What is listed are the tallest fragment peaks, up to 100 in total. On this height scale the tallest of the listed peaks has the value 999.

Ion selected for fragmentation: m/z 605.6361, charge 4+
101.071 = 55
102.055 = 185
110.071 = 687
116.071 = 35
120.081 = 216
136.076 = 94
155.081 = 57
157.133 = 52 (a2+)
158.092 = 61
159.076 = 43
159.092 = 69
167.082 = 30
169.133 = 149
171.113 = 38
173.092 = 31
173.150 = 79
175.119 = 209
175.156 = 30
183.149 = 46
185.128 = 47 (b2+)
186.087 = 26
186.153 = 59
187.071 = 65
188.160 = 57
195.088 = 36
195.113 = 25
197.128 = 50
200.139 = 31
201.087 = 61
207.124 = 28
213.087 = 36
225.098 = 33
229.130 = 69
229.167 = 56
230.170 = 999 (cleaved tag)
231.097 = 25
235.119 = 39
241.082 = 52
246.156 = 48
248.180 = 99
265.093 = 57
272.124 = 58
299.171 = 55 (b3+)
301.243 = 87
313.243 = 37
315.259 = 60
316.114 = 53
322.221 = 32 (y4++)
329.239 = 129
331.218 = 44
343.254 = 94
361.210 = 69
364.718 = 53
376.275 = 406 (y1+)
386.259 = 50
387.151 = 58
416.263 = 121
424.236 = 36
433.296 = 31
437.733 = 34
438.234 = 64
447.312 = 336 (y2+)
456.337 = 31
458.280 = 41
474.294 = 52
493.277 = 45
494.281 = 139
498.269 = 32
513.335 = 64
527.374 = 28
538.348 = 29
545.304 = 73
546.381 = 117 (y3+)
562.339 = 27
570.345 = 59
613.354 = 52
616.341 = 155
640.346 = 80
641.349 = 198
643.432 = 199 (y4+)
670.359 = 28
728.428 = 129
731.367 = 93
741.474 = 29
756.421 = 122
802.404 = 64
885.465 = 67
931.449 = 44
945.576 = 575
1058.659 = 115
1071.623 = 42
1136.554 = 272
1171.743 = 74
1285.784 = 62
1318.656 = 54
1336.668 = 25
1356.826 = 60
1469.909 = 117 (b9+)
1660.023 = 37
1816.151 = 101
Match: IANILK[TMT6plex]DK[TMT6plex]DPPIPVAK[TMT6plex]
How sure: 0.90
Formula: C104[13C]12H198N23[15N]3O28
Mass error: -1.2 ppm
Matched intensity: 25%
Backbone bonds with an ion: 7 of 15
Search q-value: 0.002
Protein match: Protein disulfide-isomerase A4 (PDIA4, P13667)
Location: 104-119
Organism: Homo sapiens
Observed mass: 2418.515 Da
Residues the ladder does not order: I1-A2, I4-D9, P10-I12

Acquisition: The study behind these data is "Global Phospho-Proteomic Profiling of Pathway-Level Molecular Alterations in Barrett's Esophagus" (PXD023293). This sample is of Homo sapiens origin. Conditions of this sample: material: esophageal biopsy; multiplexed: Barrett's esophagus, paired adjacent normal and non-Barrett's control biopsies. Digestion enzyme: trypsin. Spectra from Q Exactive HF-X. Where isotope peaks gave a fragment's charge, it was converted to its singly charged m/z.